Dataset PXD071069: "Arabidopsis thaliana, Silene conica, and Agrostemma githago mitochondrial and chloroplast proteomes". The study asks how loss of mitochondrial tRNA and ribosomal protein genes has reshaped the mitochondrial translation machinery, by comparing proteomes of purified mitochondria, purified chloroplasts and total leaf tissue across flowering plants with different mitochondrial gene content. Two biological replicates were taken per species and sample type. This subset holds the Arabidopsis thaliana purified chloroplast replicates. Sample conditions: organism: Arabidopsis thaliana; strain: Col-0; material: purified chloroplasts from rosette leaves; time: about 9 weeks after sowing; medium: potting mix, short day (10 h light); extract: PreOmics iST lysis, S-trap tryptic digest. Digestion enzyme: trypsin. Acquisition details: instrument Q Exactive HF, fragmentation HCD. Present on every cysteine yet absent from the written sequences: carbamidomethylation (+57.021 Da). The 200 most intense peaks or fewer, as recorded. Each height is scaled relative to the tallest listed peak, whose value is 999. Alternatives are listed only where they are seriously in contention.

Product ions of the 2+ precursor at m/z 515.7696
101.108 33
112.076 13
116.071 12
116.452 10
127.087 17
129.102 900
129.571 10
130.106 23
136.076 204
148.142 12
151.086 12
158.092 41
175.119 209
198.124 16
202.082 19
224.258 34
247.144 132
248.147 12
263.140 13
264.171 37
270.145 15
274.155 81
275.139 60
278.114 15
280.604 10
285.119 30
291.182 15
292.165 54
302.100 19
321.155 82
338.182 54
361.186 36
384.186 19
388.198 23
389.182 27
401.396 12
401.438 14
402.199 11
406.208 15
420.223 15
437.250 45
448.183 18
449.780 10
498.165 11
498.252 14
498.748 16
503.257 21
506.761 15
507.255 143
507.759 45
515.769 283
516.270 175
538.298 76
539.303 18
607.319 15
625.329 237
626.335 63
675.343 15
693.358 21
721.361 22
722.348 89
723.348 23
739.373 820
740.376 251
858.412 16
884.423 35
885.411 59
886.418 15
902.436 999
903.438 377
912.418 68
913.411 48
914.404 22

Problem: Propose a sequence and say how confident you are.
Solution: KYNSTVYR
ID confidence: 99%
Other contenders: none

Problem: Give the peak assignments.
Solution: 902.436 = y7+, 739.373 = y6+, 903.438 = y7+ isotope, 515.769 = precursor++, 740.376 = y6+ isotope, 625.329 = y5+, 175.119 = y1+, 136.076 = imm(Y), 516.270 = precursor++ isotope, 507.255 = precursor-NH3++, 722.348 = y6-NH3+, 321.155 = y2-NH3+, 274.155 = b2-H2O+, 538.298 = y4+, 626.335 = y5+ isotope, 275.139 = b2-NH3+, 885.411 = y7-NH3+, 292.165 = b2+, 338.182 = y2+, 437.250 = y3+, 507.759 = precursor-NH3++ isotope, 158.092 = y1-NH3+, 264.171 = a2+, 361.186 = y6-H2O++, 884.423 = y7-H2O+, 101.108 = a1+, 389.182 = b3-NH3+, 723.348 = y6-NH3+ isotope, 388.198 = b3-H2O+, 721.361 = y6-H2O+, 693.358 = b6+, 202.082 = NS internal, 539.303 = y4+ isotope, 886.418 = y7-NH3+ isotope, 278.114 = YN internal, 506.761 = precursor-H2O++, 406.208 = b3+, 675.343 = b6-H2O+, 607.319 = y5-H2O+, 420.223 = y3-NH3+, 263.140 = VY internal, 402.199 = NSTV internal

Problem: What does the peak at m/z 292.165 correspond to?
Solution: The ion b2+ gives the peak at m/z 292.165; it corresponds to the first 2 residues (KY), charge 1+.